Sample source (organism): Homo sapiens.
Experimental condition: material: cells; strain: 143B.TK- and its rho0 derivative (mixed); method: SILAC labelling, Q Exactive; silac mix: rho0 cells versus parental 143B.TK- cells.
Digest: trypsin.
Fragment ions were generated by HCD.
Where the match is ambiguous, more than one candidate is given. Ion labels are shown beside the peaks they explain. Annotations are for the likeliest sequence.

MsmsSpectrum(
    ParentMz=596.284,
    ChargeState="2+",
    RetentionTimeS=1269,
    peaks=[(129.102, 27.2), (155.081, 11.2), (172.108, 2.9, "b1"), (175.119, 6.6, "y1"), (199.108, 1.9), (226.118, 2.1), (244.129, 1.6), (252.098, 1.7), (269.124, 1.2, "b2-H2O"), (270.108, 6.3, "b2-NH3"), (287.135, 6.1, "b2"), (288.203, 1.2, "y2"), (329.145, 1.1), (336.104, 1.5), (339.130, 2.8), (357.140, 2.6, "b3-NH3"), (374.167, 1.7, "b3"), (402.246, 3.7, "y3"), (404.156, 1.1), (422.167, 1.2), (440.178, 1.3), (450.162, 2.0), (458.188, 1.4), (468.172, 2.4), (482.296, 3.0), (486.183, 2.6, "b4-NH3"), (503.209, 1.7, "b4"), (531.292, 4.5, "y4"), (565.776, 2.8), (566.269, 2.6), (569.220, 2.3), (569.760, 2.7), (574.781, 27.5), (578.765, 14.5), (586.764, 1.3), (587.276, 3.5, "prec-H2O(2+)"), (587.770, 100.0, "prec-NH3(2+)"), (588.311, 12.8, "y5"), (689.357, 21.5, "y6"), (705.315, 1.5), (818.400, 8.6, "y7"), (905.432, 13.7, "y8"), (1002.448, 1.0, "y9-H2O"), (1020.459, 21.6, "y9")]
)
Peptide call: (carb)-KDSETGENIR (confident)
Elemental formula: C46H78N16O21; Share of listed intensity explained: 65%; Protein match: Stress-70 protein, mitochondrial (HSPA9, P38646); Species: Homo sapiens; Measured neutral mass: 1190.553 Da; Stretches of unproven order: none